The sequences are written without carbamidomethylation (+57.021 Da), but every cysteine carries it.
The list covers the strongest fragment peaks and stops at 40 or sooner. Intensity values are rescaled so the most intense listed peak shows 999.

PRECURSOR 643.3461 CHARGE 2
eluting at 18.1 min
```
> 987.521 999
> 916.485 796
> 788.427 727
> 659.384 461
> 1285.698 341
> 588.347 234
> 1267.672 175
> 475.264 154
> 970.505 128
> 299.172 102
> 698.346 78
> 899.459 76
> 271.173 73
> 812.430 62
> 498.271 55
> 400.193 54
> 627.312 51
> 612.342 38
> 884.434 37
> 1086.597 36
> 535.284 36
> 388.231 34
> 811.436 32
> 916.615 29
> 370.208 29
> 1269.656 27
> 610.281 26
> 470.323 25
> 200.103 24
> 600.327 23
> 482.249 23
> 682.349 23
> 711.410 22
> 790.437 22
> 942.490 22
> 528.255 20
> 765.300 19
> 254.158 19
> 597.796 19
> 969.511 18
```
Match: AGAVAQEALSNVR [0.99]
Modifications: none
Chemical formula: C53H92N18O19
Calculated mass: 1284.6786 Da
Precursor error: -0.8 ppm
Share of listed intensity explained: 79%
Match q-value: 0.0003
Measured neutral mass: 1284.678 Da
Residues the ladder does not order: A1-A3, N11-R13
Assignments:
200.103,b(3)
299.172,b(4)
370.208,b(5)
388.231,y(3)
475.264,y(4)
498.271,b(6)
535.284,y(10)-17^2
588.347,y(5)
610.281,b(7)-17
627.312,b(7)
659.384,y(6)
698.346,b(8)
788.427,y(7)
811.436,b(9)
899.459,y(8)-17
916.485,y(8)
969.511,y(9)-18
970.505,y(9)-17
987.521,y(9)
1086.597,y(10)

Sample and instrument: The sample was taken from Phytophthora nicotianae. The digestion used trypsin. Note that the instrument was timsTOF Pro.